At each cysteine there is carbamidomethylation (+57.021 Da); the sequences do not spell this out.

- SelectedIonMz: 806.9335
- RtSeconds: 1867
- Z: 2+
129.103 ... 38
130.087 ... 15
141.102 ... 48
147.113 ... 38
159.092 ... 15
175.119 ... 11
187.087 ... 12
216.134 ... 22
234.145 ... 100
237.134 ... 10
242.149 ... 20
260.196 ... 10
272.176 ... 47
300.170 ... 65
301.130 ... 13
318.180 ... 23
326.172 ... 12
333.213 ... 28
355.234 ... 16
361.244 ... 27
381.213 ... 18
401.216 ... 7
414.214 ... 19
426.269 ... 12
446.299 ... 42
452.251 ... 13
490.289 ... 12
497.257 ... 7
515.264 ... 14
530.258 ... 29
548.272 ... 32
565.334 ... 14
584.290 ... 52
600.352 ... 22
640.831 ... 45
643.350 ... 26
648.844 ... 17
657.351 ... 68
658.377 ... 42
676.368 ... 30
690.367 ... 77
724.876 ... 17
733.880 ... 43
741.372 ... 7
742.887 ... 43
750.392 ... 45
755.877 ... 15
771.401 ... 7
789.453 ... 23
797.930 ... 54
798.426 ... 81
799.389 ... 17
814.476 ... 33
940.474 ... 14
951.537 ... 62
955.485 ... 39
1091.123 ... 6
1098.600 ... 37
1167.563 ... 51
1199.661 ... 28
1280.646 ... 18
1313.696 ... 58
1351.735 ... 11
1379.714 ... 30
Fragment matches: 147.113 = y1, 234.145 = y2, 333.213 = y3, 446.299 = y4, 658.377 = y6, 814.476 = y7, 951.537 = y8, 1098.600 = y9, 1199.661 = y10, 1313.696 = y11, 657.351 = y11++, 750.392 = y12++, 300.170 = b2, 414.214 = b3, 515.264 = b4, 799.389 = b6, 955.485 = b7, 1167.563 = b9, 584.290 = b9++, 1280.646 = b10, 640.831 = b10++, 1379.714 = b11, 690.367 = b11++, 733.880 = b12++, 129.103 = y1-H2O, 130.087 = y1-NH3, 216.134 = y2-H2O, 648.844 = y11-NH3++, 497.257 = b4-H2O, 724.876 = b12-H2O++, 272.176 = a2, 1351.735 = a11, 797.930 = p-H2O++, 798.426 = p-NH3++, 301.130 = WN internal, 326.172 = PDL internal, 159.092 = W immonium
First choice: LWNTFHRPDLVSK [99%]
Molecular formula: C75H113N21O19
Error: +0.2 ppm
Explained intensity: 73%
Cleavages seen: 11 of 12
Source protein: NADP-dependent oxidoreductase domain-containing protein (PSYICH_LOCUS5853, A0A9P0GD85)
Organism: Psylliodes chrysocephalus

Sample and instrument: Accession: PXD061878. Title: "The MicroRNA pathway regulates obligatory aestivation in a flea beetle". The biological material was derived from Psylliodes chrysocephalus. Sample conditions: material: whole body, adult females (pool of 4). Proteins were digested with trypsin. Setup: Q Exactive, HCD.